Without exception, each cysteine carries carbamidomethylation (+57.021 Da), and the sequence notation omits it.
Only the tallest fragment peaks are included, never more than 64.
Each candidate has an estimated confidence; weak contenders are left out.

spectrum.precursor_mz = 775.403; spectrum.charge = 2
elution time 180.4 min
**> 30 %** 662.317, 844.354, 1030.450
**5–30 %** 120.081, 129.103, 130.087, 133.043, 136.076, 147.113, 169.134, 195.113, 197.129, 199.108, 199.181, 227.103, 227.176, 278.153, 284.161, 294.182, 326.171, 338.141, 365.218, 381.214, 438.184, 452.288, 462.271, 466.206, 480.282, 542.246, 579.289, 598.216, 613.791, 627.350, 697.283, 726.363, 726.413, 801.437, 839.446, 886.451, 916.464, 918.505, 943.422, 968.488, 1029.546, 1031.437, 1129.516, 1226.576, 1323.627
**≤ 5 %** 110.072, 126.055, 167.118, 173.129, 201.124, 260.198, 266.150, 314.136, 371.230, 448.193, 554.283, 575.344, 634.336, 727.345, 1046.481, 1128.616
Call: ILPPVSVFVCCMK
Confidence: confident
Elemental formula: C70H116N16O17S3
Calculated monoisotopic mass: 1548.7866 Da
Explained intensity: 65%
Species: Homo sapiens
Observed mass: 1548.791 Da
Residues the ladder does not order: none
Peaks accounted for:
- immonium F, 120.081
- y(1)-18, 129.103
- y(1)-17, 130.087
- immonium C(cam), 133.043
- y(1), 147.113
- int(PP-28), 167.118
- int(PV-28), 169.134
- int(PP), 195.113
- int(PV), 197.129
- a(2), 199.181
- b(2), 227.176
- int(PVS-18), 266.150
- y(2), 278.153
- int(PVS), 284.161
- int(PPV), 294.182
- int(PPVS), 381.214
- y(3), 438.184
- int(PPVSV), 480.282
- y(4), 598.216
- y(10)(2+), 613.791
- int(PPVSVF), 627.350
- y(11)(2+), 662.317
- y(5), 697.283
- y(6), 844.354
- y(7), 943.422
- y(8), 1030.450
- y(9), 1129.516
- y(10), 1226.576
- y(11), 1323.627

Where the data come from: Derived from Homo sapiens. The peptide ions were fragmented by HCD.